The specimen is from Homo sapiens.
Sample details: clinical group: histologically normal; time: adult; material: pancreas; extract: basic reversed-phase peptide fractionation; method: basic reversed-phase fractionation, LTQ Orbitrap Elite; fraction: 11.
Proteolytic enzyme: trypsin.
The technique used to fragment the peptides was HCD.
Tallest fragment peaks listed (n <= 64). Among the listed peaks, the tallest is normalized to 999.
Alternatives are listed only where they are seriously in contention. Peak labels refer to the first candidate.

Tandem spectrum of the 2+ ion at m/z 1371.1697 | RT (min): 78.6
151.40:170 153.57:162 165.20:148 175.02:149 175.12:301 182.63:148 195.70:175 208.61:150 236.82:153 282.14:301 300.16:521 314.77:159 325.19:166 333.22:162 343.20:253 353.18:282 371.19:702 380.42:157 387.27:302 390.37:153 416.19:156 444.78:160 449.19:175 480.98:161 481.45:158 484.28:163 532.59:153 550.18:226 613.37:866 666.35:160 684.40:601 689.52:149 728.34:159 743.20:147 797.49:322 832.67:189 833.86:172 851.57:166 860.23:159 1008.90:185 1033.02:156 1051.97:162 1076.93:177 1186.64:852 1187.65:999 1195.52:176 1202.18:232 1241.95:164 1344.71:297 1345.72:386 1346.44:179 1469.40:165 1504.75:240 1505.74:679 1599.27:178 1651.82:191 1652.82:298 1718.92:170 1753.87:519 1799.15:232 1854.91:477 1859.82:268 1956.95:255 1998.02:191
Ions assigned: y1 at 175.12, y3 at 387.27, y5 at 613.37, y6 at 684.40, y7 at 797.49, y10 at 1186.64, y12 at 1344.71, y13 at 1504.75, y14 at 1651.82, b3 at 300.16, b4 at 371.19, b5 at 484.28, b3-H2O at 282.14, b4-H2O at 353.18, a4 at 343.20, y12 iso1 at 1345.72, y14 iso1 at 1652.82
Sequences that fit:
1. EGIAISDTTTTFC(+57.02)GTPEYLAPEVIR - high, 99%
Chemical formula: C120H189N29O42S
Monoisotopic mass: 2740.3266 Da
Intensity explained: 40%
Source protein: Serine/threonine-protein kinase Sgk3 (SGK3, Q96BR1)
Order taken from the database: E1-I3, S6-T11, G14-T15, P16-Y18, P21-E22, V23-I24